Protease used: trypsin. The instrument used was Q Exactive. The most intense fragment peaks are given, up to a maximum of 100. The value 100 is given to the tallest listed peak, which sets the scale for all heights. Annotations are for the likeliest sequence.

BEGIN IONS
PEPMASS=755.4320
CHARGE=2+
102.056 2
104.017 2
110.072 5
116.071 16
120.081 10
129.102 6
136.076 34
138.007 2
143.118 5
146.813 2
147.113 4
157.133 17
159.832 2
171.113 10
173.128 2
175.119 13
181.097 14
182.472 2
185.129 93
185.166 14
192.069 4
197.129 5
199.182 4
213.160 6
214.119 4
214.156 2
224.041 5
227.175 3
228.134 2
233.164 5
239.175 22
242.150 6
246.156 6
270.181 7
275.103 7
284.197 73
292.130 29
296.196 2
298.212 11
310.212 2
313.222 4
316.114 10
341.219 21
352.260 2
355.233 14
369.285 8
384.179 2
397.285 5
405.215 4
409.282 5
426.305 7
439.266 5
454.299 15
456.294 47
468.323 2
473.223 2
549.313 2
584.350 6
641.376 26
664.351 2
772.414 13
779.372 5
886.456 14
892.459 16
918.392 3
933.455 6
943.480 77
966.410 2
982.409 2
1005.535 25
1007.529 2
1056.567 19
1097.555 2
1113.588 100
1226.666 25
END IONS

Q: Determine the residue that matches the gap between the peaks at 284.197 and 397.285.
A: For a gap of 113.088, the match is leucine or isoleucine (L/I), with residue mass 113.084.

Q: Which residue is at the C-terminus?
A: Arginine, written R.

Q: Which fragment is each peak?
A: internal-AV-CO at 143.12, a2 at 157.13, internal-AV at 171.11, y1 at 175.12, b2 at 185.13, internal-VI-CO at 185.17, internal-VI at 213.16, internal-GLG at 228.13, y2 at 246.16, internal-VIG at 270.18, b3 at 284.20, internal-AVIG at 341.22, a4 at 369.29, b4 at 397.29, y4-NH3 at 439.27, b5 at 454.30, y4 at 456.29, y5 at 584.35, y6 at 641.38, y7 at 772.41, y8 at 886.46, y9 at 943.48, y10 at 1056.57, y11 at 1113.59, y12 at 1226.67

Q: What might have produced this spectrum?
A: IAVIGLGNMGQPIAR [0.99]

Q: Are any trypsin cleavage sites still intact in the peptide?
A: The peptide contains none.

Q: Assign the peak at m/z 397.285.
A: The annotation at m/z 397.285 is b4, which stands for the first 4 residues (IAVI), charge 1+.